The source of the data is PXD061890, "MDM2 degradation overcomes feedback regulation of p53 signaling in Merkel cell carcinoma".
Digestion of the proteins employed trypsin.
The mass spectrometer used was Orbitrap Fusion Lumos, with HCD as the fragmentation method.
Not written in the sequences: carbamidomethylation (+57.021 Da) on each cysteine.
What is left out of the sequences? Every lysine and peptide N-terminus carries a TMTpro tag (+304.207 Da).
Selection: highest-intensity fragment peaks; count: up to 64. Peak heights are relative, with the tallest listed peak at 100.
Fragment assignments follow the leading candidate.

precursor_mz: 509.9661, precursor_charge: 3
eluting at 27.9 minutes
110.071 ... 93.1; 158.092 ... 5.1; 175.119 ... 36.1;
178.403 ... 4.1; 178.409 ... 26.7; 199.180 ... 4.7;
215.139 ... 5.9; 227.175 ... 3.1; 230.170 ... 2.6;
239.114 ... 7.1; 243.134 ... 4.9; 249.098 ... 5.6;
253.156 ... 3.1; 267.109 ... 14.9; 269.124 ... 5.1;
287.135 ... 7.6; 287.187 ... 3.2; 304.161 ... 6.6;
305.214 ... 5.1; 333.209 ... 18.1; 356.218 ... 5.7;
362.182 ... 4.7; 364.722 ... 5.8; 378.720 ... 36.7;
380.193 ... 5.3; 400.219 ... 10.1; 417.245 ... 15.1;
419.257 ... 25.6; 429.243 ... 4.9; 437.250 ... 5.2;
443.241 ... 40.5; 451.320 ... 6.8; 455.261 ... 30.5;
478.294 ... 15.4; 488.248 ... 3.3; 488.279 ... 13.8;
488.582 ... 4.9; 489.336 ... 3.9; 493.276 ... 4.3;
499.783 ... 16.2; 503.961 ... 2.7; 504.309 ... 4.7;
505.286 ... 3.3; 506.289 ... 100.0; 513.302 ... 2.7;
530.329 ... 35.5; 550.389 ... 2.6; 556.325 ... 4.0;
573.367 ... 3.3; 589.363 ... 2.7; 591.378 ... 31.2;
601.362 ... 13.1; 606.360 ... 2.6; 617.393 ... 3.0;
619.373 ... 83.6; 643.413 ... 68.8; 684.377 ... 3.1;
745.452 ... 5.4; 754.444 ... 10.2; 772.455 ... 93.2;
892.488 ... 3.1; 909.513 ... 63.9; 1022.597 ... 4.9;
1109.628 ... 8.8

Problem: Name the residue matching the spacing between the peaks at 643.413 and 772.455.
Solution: It works out to 129.042, which fits glutamate (E) (residue mass 129.043).

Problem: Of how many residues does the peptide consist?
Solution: A total of 10 residues.

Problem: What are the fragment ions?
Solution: 110.071 [imm H], 158.092 [y1-NH3], 175.119 [y1], 199.180 [LL-CO internal], 215.139 [EL-CO internal], 227.175 [LL internal], 239.114 [HE-CO internal], 243.134 [EL internal], 249.098 [HE-H2O internal], 267.109 [HE internal], 287.135 [y2-NH3], 304.161 [y2], 305.214 [intact tag], 356.218 [ELL internal], 362.182 [IHE-H2O internal], 378.720 [b4 2+], 380.193 [IHE internal], 400.219 [y3-NH3], 417.245 [y3], 419.257 [b1], 443.241 [b5 2+], 455.261 [y7 2+], 478.294 [a2], 488.279 [b2-H2O], 493.276 [IHEL internal], 499.783 [b6 2+], 503.961 [precursor-H2O 3+], 506.289 [b2], 513.302 [y4-NH3], 530.329 [y4], 556.325 [b7 2+], 591.378 [a3], 601.362 [b3-H2O], 619.373 [b3], 643.413 [y5], 754.444 [y6-H2O], 772.455 [y6], 892.488 [y7-NH3], 909.513 [y7], 1022.597 [y8], 1109.628 [y9]

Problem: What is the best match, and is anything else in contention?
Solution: NSIHELLLER
Posterior probability: 99%
Other candidates: none

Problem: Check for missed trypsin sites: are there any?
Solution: No missed sites.